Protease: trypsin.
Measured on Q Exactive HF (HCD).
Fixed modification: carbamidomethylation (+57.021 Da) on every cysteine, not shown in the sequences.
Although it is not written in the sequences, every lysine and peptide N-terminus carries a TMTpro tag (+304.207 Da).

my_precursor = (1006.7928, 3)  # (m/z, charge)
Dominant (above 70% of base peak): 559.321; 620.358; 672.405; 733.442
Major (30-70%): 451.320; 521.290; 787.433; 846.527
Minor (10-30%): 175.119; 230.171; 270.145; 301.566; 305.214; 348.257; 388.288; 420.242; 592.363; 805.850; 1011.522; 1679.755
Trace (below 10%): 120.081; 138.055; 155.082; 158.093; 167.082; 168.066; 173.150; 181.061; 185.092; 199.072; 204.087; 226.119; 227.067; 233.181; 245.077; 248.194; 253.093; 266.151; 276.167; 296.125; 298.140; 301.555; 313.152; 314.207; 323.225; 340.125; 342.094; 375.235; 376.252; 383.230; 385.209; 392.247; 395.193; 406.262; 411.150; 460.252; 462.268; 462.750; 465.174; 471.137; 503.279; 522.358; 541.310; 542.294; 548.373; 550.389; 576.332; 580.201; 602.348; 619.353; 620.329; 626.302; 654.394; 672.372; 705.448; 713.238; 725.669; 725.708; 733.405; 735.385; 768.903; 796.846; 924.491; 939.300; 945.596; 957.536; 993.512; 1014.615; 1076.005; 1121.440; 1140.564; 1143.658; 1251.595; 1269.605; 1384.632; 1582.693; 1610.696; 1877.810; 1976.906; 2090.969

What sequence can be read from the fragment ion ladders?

The precursor, m/z 1006.7928 with charge state 3+, has neutral mass 3017.357 Da.

Reading the y ions from the C-terminus, with water plus a proton (19.018) as the start:
y1 175.119: +156.101 = R
y2 276.167: +101.048 = T
y3 375.235: +99.068 = V
y4 462.268: +87.033 = S
y5 559.321: +97.053 = P
y6 672.405: +113.084 = L/I
y7 787.433: +115.028 = D
y8 924.491: +137.058 = H
y9 1011.522: +87.031 = S
y10 1140.564: +129.042 = E
y11 1269.605: +129.041 = E
y12 1384.632: +115.027 = D
MH+ exceeds the last y ion by 1633.73, corresponding to a gap of unknown composition

Series: b; read from: N-terminus; start: a proton (1.007):
b1 420.242: +419.235 = D with the terminal +304.21
b2 521.290: +101.048 = T
b3 620.358: +99.068 = V
b4 733.442: +113.084 = L/I
b5 846.527: +113.085 = L/I
b6 945.596: +99.069 = V

Across the two ladders, b 945.596 to the complement of y 1384.632: 689.14 = a gap of unknown composition

Together the steps give DTVLLV{689.14}DEESHDLPSVTR, with each open stretch written as its mass. L is written for L/I.

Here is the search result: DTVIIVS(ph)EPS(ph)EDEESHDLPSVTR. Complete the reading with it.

The gap of 689.14 is S(ph)EPS(ph)E, calculated 689.135.
The peptide's calculated mass is 3017.348 Da.

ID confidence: 0.99
Annotation: 733.442 b4 | 620.358 b3 | 672.405 y6 | 559.321 y5 | 521.290 b2 | 846.527 b5 | 787.433 y7 | 420.242 b1 | 175.119 y1 | 1011.522 y9 | 305.214 intact tag | 592.363 a3 | 1679.755 y15-H3PO4 | 924.491 y8 | 602.348 b3-H2O | 705.448 a4 | 1140.564 y10 | 542.294 y5-NH3 | 167.082 internal-PS-H2O | 245.077 internal-ED | 253.093 internal-HD | 1143.658 b8-H3PO4 | 276.167 y2 | 503.279 b2-H2O | 1014.615 b7-H3PO4 | 1269.605 y11 | 654.394 y6-H2O | 158.093 y1-NH3 | 1384.632 y12 | 227.067 internal-ED-H2O | 626.302 y11-H2O^2+ | 462.268 y4 | 340.125 internal-SHD | 392.247 a1 | 462.750 y8^2+ | 541.310 y5-H2O | 185.092 internal-PS | 375.235 y3 | 993.512 y9-H2O | 385.209 internal-PSVT | 945.596 b6 | 1251.595 y11-H2O | 1582.693 y14-H3PO4 | 314.207 internal-TVI